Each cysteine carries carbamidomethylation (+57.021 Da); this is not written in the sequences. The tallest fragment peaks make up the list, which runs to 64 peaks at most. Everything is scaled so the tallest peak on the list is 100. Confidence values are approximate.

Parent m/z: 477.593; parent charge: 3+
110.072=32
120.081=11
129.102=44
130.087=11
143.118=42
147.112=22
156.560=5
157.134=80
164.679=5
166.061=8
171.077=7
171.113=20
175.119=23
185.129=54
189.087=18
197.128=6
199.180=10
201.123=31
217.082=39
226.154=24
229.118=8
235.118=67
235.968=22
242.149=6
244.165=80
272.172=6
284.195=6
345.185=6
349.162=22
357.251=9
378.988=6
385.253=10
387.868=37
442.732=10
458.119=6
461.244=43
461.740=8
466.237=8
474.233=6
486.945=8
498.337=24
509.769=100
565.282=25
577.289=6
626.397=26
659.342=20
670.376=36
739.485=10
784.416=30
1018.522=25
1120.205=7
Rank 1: IAVEPHNPSELPK
ID confidence: 99%
Mods: none | Monoisotopic mass: 1429.7565 Da | Backbone bonds with an ion: 10 of 12 | Precursor neutral mass: 1429.757 Da | Order taken from the database: P8-E10
Matched peaks: imm. H = 110.072 | y1-H2O = 129.102 | y1-NH3 = 130.087 | int AV-CO = 143.118 | y1 = 147.112 | a2 = 157.134 | int AV = 171.113 | b2 = 185.129 | int VE-CO = 201.123 | y2-H2O = 226.154 | int VE = 229.118 | int PH = 235.118 | y2 = 244.165 | b3 = 284.195 | int PHN = 349.162 | y3 = 357.251 | y8++ = 461.244 | y9++ = 509.769 | y10-H2O++ = 565.282 | y12++ = 659.342 | y6 = 670.376 | y7 = 784.416 | y9 = 1018.522
Likely co-fragmented peptide: SEIQILPR (2+), giving y1 = 175.119 | b2 = 217.082 | y2 = 272.172 | y3 = 385.253 | y4 = 498.337 | y5 = 626.397 | y6 = 739.485

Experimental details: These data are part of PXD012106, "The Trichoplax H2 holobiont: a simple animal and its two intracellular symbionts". Source species: Trichoplax sp. H2. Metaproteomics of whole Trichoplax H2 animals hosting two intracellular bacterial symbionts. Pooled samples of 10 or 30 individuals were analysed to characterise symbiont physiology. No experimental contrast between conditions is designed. The sample: material: whole animals. Digested with trypsin. Fragmentation by HCD; spectra measured on Q Exactive.